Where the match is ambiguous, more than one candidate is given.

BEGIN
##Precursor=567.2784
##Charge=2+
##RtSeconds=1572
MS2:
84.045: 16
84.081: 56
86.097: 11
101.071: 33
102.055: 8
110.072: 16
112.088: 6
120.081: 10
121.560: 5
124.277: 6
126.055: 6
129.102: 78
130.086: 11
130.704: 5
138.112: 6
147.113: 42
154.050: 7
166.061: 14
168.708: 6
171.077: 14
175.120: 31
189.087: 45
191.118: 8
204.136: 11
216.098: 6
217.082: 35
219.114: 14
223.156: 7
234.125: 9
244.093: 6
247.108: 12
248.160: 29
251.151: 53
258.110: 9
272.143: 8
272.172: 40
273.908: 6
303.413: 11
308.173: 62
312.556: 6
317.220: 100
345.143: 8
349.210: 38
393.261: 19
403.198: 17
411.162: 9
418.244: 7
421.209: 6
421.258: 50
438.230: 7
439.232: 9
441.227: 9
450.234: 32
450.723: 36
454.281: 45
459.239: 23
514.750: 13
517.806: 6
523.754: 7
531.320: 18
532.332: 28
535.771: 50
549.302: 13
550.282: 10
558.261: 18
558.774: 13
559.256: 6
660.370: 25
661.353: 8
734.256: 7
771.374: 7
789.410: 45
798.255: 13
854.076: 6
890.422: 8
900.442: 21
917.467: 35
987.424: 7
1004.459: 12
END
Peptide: SEQEELRDK
Reliability: firm, 99%
Other contenders: -
Mods: none | Chemical formula: C45H76N14O20 | Precursor mass error: +5.5 ppm | Matched intensity: 41% | Cleavages seen: 7 of 8 | Source protein: Protein KRI1 homolog (KRI1, Q8N9T8) | Species: Homo sapiens | Residues the ladder does not order: R7-D8
Fragment annotation: 147.113 y1 | 418.244 y3 | 531.320 y4 | 660.370 y5 | 789.410 y6 | 917.467 y7 | 459.239 y7²⁺ | 523.754 y8²⁺ | 217.082 b2 | 345.143 b3 | 987.424 b8 | 129.102 y1-H2O | 130.086 y1-NH3 | 900.442 y7-NH3 | 450.234 y7-H2O²⁺ | 450.723 y7-NH3²⁺ | 514.750 y8-H2O²⁺ | 189.087 a2 | 558.261 precursor-H2O²⁺ | 84.045 imm(E-H2O) | 84.081 imm(K-NH3) | 86.097 imm(L/I) | 101.071 imm(Q) | 102.055 imm(E) | 112.088 imm(R-NH3)

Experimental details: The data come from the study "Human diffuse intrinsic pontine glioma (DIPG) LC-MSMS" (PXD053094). Sampled organism(s): Homo sapiens. Experimental condition: material: anti-Flag immunoprecipitate from whole-cell lysate; extract: Flag affinity pull-down, SDS-PAGE gel bands. Protein digestion was performed with trypsin. Tandem mass spectra were obtained on Q Exactive HF by means of HCD fragmentation.